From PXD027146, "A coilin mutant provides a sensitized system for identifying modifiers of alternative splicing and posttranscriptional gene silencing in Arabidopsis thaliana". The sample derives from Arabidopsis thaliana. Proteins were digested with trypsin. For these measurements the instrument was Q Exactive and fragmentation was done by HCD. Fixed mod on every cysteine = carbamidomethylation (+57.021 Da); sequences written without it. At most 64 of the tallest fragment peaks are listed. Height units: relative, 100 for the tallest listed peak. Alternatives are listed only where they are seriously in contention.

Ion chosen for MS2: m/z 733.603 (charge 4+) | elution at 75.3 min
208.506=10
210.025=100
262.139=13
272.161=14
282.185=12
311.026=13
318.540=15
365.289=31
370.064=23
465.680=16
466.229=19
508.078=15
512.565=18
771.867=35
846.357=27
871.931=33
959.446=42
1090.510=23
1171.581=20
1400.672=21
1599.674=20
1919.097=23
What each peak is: 1171.581: y9; 1400.672: y11; 771.867: y13++; 871.931: y15++; 846.357: b8; 959.446: b9; 1090.510: b10; 272.161: int(SLA)
Possible peptides:
#1 GMEKGIDDIMVSLAANDGIDWFDYKK - probable, 90%
Modifications: none
Chemical formula: C130H199N31O42S2
Calculated mass: 2930.3830 Da
Matched intensity: 40%
Observed mass: 2930.383 Da
Order not shown by the fragments: G1-D8, S12-L13, N16-D17, G18-K26